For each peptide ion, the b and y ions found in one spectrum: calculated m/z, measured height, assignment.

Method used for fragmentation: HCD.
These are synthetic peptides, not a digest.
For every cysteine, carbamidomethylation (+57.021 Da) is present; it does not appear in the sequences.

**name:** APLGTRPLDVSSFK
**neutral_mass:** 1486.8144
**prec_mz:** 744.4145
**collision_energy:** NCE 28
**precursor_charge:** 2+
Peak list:
147.11   521 [y1]; 169.10   133 [b2]; 282.18   41 [b3]; 294.18   459 [y2]; 339.20   20 [b4];
381.21   235 [y3]; 461.26   41 [b9(2+)]; 468.25   214 [y4]; 510.80   61 [b10(2+)]; 554.31   102 [b11(2+)];
567.31   857 [y5]; 596.35   143 [b6]; 597.83   61 [b12(2+)]; 603.83   61 [y11(2+)]; 660.37   82 [y12(2+)];
671.36   31 [b13(2+)]; 682.34   61 [y6]; 708.90   428 [y13(2+)]; 806.49   71 [b8]; 892.48   204 [y8];
921.52   1000 [b9]; 1020.58   214 [b10]; 1107.62   235 [b11]; 1194.65   367 [b12]; 1206.65   122 [y11];
1319.73   82 [y12]; 1341.72   388 [b13]

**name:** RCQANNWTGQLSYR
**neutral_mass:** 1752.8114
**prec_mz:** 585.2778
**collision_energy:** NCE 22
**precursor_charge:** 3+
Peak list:
175.12   30 [y1]; 315.64   20 [b5(2+)]; 317.14   20 [b2]; 333.68   30 [y5(2+)]; 338.18   60 [y2];
362.19   40 [y6(2+)]; 372.66   150 [b6(2+)]; 412.72   130 [y7(2+)]; 425.21   240 [y3]; 445.20   60 [b3];
465.70   390 [b7(2+)]; 505.76   90 [y8(2+)]; 516.23   350 [b4]; 538.30   260 [y4]; 544.74   40 [b9(2+)];
562.78   50 [y9(2+)]; 608.77   60 [b10(2+)]; 630.28   180 [b5]; 665.31   80 [b11(2+)]; 666.36   140 [y5];
708.83   20 [b12(2+)]; 723.38   1000 [y6]; 744.32   590 [b6]; 824.43   980 [y7]; 930.40   150 [b7];
1010.51   80 [y8]; 1031.45   50 [b8]; 1124.55   20 [y9]; 1216.53   10 [b10]

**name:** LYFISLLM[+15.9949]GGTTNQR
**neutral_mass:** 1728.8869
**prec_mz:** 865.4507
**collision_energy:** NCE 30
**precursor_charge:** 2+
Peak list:
175.12   152 [y1]; 277.15   935 [b2]; 303.18   43 [y2]; 417.22   43 [y3]; 424.22   783 [b3];
518.27   130 [y4]; 537.31   65 [b4]; 597.30   43 [y11(2+)]; 619.32   130 [y5]; 624.34   130 [b5];
676.34   152 [y6]; 733.36   870 [y7]; 737.42   152 [b6]; 880.39   783 [y8]; 993.48   826 [y9];
1106.56   326 [y10]; 1193.59   1000 [y11]; 1306.68   196 [y12]; 1453.75   65 [y13]

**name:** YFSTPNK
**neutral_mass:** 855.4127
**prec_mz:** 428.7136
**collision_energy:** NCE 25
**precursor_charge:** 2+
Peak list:
147.11   30 [y1]; 261.16   20 [y2]; 311.14   210 [b2]; 347.18   20 [y6(2+)]; 358.21   420 [y3];
398.17   20 [b3]; 459.26   80 [y4]; 546.29   1000 [y5]; 693.36   410 [y6]

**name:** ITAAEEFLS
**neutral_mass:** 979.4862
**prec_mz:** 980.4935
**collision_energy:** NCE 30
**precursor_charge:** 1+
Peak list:
215.14   400 [b2]; 219.13   150 [y2]; 286.18   340 [b3]; 357.21   680 [b4]; 486.26   630 [b5];
615.30   1000 [b6]; 762.37   790 [b7]; 875.45   150 [b8]

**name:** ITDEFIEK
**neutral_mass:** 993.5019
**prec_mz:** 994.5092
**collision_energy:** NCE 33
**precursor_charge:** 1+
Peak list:
147.11   230 [y1]; 215.14   280 [b2]; 276.16   560 [y2]; 330.17   390 [b3]; 389.24   640 [y3];
459.21   990 [b4]; 536.31   510 [y4]; 606.28   1000 [b5]; 665.35   360 [y5]; 719.36   160 [b6];
780.38   180 [y6]; 848.40   70 [b7]; 881.43   170 [y7]

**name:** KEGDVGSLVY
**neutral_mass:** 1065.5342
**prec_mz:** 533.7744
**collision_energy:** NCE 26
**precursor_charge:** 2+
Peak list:
182.08   700 [y1]; 281.15   180 [y2]; 337.16   20 [b7(2+)]; 393.70   90 [b8(2+)]; 430.19   20 [b4];
443.24   80 [b9(2+)]; 529.26   50 [b5]; 586.28   10 [b6]; 673.32   190 [b7]; 786.40   1000 [b8];
885.47   860 [b9]